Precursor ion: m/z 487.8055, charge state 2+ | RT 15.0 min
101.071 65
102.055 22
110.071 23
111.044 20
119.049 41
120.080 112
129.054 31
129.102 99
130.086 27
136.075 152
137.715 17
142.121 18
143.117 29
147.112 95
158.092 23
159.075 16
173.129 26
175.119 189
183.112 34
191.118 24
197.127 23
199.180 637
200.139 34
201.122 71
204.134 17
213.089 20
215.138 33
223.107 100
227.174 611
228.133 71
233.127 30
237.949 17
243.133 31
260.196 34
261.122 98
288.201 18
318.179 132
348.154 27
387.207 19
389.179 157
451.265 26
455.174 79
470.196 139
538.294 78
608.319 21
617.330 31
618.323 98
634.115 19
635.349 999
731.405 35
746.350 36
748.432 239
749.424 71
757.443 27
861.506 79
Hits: {"ILIPSYIR": "99%"}
Chemical formula: C47H79N11O11; Precursor error: +0.4 ppm; Explained intensity: 65%; Backbone bonds with an ion: 7 of 7; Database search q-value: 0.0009; Taxon: Dictyostelium discoideum
Annotated peaks:
101.071 65 ?
102.055 22 ?
110.071 23 ?
111.044 20 ?
119.049 41 ?
120.080 112 ?
129.054 31 ?
129.102 99 ?
130.086 27 ?
136.075 152 imm(Y)
137.715 17 ?
142.121 18 ?
143.117 29 ?
147.112 95 ?
158.092 23 y1-17
159.075 16 ?
173.129 26 ?
175.119 189 y1
183.112 34 ?
191.118 24 ?
197.127 23 ?
199.180 637 a2
200.139 34 ?
201.122 71 ?
204.134 17 ?
213.089 20 ?
215.138 33 ?
223.107 100 ?
227.174 611 b2
228.133 71 ?
233.127 30 ?
237.949 17 ?
243.133 31 ?
260.196 34 ?
261.122 98 ?
288.201 18 y2
318.179 132 y5^2
348.154 27 internal PSY
387.207 19 ?
389.179 157 ?
451.265 26 y3
455.174 79 ?
470.196 139 ?
538.294 78 y4
608.319 21 ?
617.330 31 y5-18
618.323 98 y5-17
634.115 19 ?
635.349 999 y5
731.405 35 y6-17
746.350 36 ?
748.432 239 y6
749.424 71 ?
757.443 27 ?
861.506 79 y7

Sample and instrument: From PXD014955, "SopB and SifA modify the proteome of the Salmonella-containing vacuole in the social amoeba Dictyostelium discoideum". Species listed for the study: Dictyostelium discoideum and Salmonella enterica subsp. enterica serovar Typhimurium str. 14028S. Sample details: fraction: gel slice 2. Proteins were subjected to digestion with trypsin. Which instrument and fragmentation? Q Exactive and HCD.